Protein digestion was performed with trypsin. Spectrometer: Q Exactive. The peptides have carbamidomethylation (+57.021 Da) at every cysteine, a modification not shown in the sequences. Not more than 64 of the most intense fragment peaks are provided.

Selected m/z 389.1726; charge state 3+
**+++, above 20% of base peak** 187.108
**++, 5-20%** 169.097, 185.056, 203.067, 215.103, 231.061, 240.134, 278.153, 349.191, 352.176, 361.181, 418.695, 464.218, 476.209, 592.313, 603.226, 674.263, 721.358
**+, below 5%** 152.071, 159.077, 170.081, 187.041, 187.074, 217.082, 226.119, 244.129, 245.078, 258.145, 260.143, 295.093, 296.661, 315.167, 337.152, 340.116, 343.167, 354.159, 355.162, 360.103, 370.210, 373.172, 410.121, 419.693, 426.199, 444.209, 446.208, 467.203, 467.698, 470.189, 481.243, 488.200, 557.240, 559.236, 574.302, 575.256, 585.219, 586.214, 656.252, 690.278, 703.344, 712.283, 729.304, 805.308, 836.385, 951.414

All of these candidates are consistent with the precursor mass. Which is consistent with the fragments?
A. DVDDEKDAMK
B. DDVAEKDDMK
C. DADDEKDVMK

Choice A, DVDDEKDAMK. Tally of matched b and y ions: 12 for A, 4 for B and 3 for C.

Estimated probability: 0.99
Fragment matches: 187.11 = a2 | 203.07 = int. DD-CO | 215.10 = b2 | 217.08 = int. DE-CO | 231.06 = int. DD | 240.13 = int. EK-H2O | 244.13 = int. KD | 245.08 = int. DE | 258.15 = int. EK | 260.14 = y2-H2O | 278.15 = y2 | 296.66 = y5^2 | 315.17 = int. KDA | 349.19 = y3 | 352.18 = y6-H2O^2 | 355.16 = int. DEK-H2O | 360.10 = int. DDE | 361.18 = y6^2 | 373.17 = int. DEK | 418.70 = y7^2 | 444.21 = int. EKDA | 446.21 = y4-H2O | 464.22 = y4 | 467.20 = y8-H2O^2 | 467.70 = y8-NH3^2 | 476.21 = y8^2 | 488.20 = int. DDEK | 574.30 = y5-H2O | 592.31 = y5 | 703.34 = y6-H2O | 721.36 = y6 | 836.39 = y7 | 951.41 = y8